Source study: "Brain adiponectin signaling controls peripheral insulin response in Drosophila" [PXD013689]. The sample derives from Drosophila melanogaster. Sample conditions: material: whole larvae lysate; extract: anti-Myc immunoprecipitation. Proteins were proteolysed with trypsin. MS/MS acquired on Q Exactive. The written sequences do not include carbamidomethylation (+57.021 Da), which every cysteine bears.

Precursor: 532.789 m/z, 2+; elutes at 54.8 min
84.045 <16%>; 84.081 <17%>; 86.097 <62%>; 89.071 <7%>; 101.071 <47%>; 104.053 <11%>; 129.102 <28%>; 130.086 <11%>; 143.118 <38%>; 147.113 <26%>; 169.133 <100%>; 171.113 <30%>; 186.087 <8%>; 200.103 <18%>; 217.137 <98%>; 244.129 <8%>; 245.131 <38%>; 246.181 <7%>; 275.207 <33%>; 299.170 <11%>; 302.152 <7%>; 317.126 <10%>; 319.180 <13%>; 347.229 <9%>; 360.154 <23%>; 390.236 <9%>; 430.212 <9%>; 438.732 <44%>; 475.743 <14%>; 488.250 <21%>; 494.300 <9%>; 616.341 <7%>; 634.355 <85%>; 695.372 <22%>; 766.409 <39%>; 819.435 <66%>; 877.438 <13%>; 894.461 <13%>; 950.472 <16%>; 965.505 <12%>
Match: VAQASNFTVK
Conf.: 0.99
Other possibilities: none
Modified residues: none
Formula: C47H77N13O15
Monoisotopic mass: 1063.5662 Da
Matched intensity: 37%
Bonds covered: 8 of 9
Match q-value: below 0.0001
Precursor neutral mass: 1063.563 Da
Residues whose order the peaks leave open: S5-N6
Annotated peaks:
- y1, 147.11
- y2, 246.18
- y3, 347.23
- y4, 494.30
- y6, 695.37
- y7, 766.41
- y8, 894.46
- y9, 965.51
- b2, 171.11
- b3, 299.17
- y1-H2O, 129.10
- y1-NH3, 130.09
- y8-NH3, 877.44
- y8-H2O++, 438.73
- a2, 143.12
- imm(Q-NH3), 84.05
- imm(K-NH3), 84.08
- imm(Q), 101.07
Likely co-fragmented peptide: LMGQPFDKK (2+), giving b2 245.13, y2 275.21, b3 302.15, y3 390.24, b4 430.21, y5 634.36, y7 819.44, y8 950.47